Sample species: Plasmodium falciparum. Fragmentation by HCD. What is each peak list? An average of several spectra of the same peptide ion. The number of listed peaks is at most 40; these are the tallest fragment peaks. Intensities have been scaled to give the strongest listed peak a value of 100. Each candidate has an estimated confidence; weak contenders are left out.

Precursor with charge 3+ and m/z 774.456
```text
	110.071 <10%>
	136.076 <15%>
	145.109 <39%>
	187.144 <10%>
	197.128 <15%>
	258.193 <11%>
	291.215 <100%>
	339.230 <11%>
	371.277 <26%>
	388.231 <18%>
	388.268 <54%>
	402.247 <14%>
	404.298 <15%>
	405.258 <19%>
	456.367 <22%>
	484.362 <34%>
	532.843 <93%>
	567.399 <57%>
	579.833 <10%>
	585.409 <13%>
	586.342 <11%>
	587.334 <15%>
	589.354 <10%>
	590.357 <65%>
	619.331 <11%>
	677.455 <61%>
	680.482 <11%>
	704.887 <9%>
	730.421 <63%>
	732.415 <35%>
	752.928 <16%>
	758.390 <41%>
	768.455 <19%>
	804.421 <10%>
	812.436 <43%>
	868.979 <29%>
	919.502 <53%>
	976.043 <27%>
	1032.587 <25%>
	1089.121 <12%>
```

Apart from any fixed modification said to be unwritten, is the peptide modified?
Yes, it bears an iTRAQ 4-plex tag on the N-terminus, an iTRAQ 4-plex tag on K11, an iTRAQ 4-plex tag on K13 and an iTRAQ 4-plex tag on K15.

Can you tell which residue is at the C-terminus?
Lysine [K].

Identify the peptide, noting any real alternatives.
[+144.1021]-LLLTLSQNDDK[+144.1021]DK[+144.1021]NK[+144.1021], probability 0.99

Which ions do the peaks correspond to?
cleaved tag at 145.109, b1 at 258.193, y1 at 291.215, y3^2+ at 339.230, b2 at 371.277, y2-NH3 at 388.231, y2 at 405.258, a3 at 456.367, b3 at 484.362, y5^2+ at 532.843, b4-H2O at 567.399, b4 at 585.409, y6^2+ at 590.357, y3 at 677.455, b5-H2O at 680.482, y8^2+ at 704.887, precursor-H2O^3+ at 768.455, y10^2+ at 812.436, y11^2+ at 868.979, y12^2+ at 919.502, y13^2+ at 976.043, y14^2+ at 1032.587